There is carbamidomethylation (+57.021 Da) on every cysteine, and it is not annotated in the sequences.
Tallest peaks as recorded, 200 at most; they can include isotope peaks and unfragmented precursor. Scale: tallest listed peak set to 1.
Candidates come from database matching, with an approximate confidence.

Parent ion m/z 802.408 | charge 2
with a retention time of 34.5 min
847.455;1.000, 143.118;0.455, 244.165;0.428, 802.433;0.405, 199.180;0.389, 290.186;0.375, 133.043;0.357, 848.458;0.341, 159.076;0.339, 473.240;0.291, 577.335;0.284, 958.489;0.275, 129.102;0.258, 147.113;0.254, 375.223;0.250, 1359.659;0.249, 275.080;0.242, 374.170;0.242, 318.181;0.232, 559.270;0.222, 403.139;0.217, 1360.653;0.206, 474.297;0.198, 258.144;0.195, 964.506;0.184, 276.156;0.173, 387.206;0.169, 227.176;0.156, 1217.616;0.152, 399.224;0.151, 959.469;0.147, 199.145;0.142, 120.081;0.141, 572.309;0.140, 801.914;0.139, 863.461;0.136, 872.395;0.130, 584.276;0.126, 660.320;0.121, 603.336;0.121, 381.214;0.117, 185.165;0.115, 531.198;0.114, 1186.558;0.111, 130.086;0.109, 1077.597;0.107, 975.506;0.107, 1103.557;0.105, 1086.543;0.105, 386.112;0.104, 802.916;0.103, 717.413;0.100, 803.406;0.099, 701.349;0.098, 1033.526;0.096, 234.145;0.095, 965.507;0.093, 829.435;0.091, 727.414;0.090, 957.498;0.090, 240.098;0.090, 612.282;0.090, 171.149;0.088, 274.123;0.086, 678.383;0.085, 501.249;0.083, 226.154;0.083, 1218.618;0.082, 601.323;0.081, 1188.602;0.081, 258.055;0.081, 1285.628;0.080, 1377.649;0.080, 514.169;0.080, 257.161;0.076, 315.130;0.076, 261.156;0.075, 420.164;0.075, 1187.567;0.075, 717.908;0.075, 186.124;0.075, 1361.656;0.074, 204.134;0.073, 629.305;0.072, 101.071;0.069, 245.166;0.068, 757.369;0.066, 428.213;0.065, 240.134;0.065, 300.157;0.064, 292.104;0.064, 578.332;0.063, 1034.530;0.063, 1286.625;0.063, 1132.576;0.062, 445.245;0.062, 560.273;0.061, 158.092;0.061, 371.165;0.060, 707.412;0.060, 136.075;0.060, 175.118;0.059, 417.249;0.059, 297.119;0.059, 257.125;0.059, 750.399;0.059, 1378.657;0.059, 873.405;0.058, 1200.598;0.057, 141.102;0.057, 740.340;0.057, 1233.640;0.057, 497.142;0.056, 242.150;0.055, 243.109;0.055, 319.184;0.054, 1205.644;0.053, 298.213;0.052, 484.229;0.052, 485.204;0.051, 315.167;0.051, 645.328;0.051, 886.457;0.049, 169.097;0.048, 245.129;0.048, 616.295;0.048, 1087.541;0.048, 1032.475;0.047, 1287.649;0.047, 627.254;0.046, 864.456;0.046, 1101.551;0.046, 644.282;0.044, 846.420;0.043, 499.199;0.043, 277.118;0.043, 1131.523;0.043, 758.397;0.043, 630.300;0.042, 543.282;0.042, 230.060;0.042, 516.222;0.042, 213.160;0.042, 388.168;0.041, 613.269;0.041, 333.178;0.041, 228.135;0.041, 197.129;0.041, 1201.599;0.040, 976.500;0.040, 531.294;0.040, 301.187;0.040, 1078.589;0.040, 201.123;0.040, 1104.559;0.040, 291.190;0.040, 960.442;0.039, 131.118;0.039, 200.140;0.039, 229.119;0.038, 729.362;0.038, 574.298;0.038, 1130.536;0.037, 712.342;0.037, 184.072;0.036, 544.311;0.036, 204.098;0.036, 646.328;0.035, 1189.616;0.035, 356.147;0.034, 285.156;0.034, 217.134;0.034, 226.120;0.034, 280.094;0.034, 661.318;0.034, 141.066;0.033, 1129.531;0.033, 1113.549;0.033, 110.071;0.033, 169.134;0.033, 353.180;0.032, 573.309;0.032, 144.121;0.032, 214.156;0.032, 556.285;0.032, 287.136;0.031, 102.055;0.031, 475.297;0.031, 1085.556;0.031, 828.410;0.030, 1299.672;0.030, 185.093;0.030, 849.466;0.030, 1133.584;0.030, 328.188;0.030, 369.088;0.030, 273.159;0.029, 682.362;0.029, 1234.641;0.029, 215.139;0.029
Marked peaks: 147.113 y1, 276.156 y2, 375.223 y3, 474.297 y4, 603.336 y5, 750.399 y6, 847.455 y7, 975.506 y8, 1103.557 y9, 1217.616 y10, 1377.649 y11, 227.176 b2, 387.206 b3, 501.249 b4, 629.305 b5, 757.369 b6, 1130.536 b9, 129.102 y1-H2O, 130.086 y1-NH3, 258.144 y2-H2O, 829.435 y7-H2O, 957.498 y8-H2O, 958.489 y8-NH3, 1085.556 y9-H2O, 1086.543 y9-NH3, 543.282 y9-H2O^2, 1200.598 y10-NH3, 484.229 b4-NH3, 612.282 b5-NH3, 740.340 b6-NH3, 199.180 a2, 328.188 EVV internal, 371.165 NQQ internal, 374.170 PFE internal, 403.139 CNQ internal, 473.240 PFEV internal, 516.222 LCNQ internal, 531.198 CNQQ internal, 572.309 PFEVV internal, 701.349 PFEVVE internal, 101.071 Q immonium, 102.055 E immonium, 120.081 F immonium, 133.043 C(cam) immonium, 475.297 y4 13C, 573.309 PFEVV internal 13C, 848.458 y7 13C, 849.466 y7 13C2, 976.500 y8 13C, 1087.541 y9-NH3 13C, 1104.559 y9 13C, 1201.599 y10-NH3 13C, 1218.618 y10 13C, 1378.657 y11 13C
Rank 1: LLCNQQPFEVVEK (prob. 0.99)
Modifications: only the fixed ones
Molecular formula: C71H114N18O22S
Calculated mass: 1602.8076 Da
Explained intensity: 39%
Bonds covered: 11 of 12
From protein: Sulfotransferase (CHST4, A0A3Q2HU28)
Protein's organism: Equus caballus

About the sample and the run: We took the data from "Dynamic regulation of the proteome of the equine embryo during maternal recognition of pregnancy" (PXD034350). The sample was prepared from Equus caballus. Experimental condition: material: embryo (conceptus). The digesting enzyme was trypsin. Mass spectrometer: Q Exactive HF. Fragmentation method: HCD.